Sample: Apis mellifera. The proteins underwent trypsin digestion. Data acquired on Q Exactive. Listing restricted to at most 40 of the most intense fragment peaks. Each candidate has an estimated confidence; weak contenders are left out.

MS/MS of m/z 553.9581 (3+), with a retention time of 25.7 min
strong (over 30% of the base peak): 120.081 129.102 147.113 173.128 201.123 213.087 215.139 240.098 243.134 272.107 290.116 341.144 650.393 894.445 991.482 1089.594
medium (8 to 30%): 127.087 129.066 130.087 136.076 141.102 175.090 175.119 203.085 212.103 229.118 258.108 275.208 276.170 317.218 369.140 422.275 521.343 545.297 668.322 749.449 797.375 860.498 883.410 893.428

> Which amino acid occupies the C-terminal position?
Lysine, K.

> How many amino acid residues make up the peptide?
14 residues long.

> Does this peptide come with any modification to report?
None.

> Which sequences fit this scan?
LEEQAPDQVEVFKK (confidence 0.99)

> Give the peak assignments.
147.113 y1; 275.208 y2; 422.275 y3; 521.343 y4; 650.393 y5; 749.449 y6; 1089.594 y9; 545.297 y9^2+; 243.134 b2; 668.322 b6; 129.102 y1-H2O; 130.087 y1-NH3; 860.498 y7-NH3; 215.139 a2; 341.144 internal-PDQ; 120.081 imm(F)

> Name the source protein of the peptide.
Translationally-controlled tumor protein homolog (411832, A0A7M7TF95), residues 101 to 114.

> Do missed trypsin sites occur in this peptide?
1 left uncut: after K13.

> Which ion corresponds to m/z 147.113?
m/z 147.113: y1, the last residue (K), charge 1+.